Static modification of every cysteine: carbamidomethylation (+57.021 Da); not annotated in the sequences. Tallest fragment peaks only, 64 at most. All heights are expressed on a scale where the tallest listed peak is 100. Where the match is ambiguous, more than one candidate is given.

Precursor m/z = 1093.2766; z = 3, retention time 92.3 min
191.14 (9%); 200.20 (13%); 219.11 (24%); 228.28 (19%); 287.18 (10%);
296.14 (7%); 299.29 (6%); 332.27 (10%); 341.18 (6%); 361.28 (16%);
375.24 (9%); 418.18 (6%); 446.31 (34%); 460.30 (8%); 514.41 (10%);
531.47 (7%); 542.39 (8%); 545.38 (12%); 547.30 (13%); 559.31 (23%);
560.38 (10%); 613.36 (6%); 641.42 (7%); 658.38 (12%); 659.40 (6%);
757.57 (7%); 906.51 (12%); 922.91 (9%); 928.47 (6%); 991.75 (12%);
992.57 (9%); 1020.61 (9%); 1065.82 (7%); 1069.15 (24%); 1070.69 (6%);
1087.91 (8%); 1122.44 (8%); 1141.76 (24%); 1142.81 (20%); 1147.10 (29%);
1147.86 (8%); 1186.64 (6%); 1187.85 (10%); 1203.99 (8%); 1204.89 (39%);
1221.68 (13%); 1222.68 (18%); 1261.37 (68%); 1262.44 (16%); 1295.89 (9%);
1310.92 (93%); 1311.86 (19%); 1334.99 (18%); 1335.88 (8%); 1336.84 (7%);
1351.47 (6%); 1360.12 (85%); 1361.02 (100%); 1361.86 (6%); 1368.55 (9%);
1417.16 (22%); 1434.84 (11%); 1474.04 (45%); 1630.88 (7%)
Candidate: unassigned
Precursor neutral mass: 3276.808 Da

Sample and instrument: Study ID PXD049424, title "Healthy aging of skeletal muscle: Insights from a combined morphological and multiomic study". The analysed material came from Homo sapiens. Recorded for this sample: material: skeletal muscle biopsy; clinical group: healthy (no neuromuscular disorder); extract: whole tissue protein lysate, tryptic digest. enzyme=trypsin. Mass spectrometer: Orbitrap Fusion Lumos. Fragmentation method: HCD. MS2 resolution: low (0.5 m/z tolerance).